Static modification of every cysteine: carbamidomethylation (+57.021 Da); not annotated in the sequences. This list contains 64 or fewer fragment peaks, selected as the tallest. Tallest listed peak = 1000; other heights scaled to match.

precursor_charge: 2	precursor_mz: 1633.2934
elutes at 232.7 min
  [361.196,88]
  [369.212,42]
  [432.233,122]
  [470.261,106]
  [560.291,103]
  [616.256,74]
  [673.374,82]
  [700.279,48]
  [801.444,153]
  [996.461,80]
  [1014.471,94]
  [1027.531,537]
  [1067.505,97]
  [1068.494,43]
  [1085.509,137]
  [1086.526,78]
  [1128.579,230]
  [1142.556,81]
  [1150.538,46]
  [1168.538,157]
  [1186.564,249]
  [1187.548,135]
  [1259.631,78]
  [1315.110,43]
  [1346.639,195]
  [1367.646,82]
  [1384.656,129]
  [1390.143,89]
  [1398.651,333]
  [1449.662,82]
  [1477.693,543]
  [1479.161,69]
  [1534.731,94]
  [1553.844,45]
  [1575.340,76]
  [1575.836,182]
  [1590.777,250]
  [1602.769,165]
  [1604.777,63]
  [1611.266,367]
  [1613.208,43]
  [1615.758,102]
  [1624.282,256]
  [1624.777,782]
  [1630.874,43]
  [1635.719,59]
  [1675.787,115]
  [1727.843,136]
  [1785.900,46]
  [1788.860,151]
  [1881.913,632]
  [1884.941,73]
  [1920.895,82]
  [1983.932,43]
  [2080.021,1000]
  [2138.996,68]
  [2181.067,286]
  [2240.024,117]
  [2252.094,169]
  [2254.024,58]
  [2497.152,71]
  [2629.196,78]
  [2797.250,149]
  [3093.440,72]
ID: TPIGTPAMNMATPTPGHIMSMTPEQLQAWR
Confidence: 99%
Modifications: none; Monoisotopic mass: 3264.5552 Da; Precursor mass error: +5.2 ppm; Share of listed intensity explained: 75%; Bond coverage: 20 of 29; From protein: Splicing factor 3B subunit 1 (SF3B1, O75533); Protein's organism: Homo sapiens; Precursor neutral mass: 3264.572 Da; Stretches of unproven order: T1-G4, P6-M8, N9-M10, P13-T14, P15-G16, W29-R30
Explained peaks: 2080.021 [y18]; 1624.777 [precursor-NH3²⁺]; 1881.913 [y16]; 1477.693 [y12]; 1027.531 [y8]; 1398.651 [y25²⁺]; 2181.067 [y19]; 1624.282 [precursor-H2O²⁺]; 1590.777 [y13]; 1186.564 [b12]; 1128.579 [y9]; 1346.639 [y11]; 2252.094 [y20]; 1168.538 [b23²⁺]; 801.444 [y6]; 1788.860 [b18]; 1085.509 [b11]; 1727.843 [y14]; 1384.656 [b14]; 432.233 [y3]; 1675.787 [b17]; 470.261 [b5]; 560.291 [y4]; 1067.505 [b11-H2O]; 1014.471 [b10]; 1390.143 [y25-NH3²⁺]; 361.196 [y2]; 1367.646 [b14-NH3]; 673.374 [y5]; 996.461 [b10-H2O]; 1259.631 [y10]; 616.256 [internal PAMNMA]; 2497.152 [y22]; 1068.494 [b11-NH3]; 369.212 [b4]

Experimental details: Source species: Homo sapiens. Recorded for this sample: strain: LoVo. Enzyme: trypsin. The fragments were produced by HCD.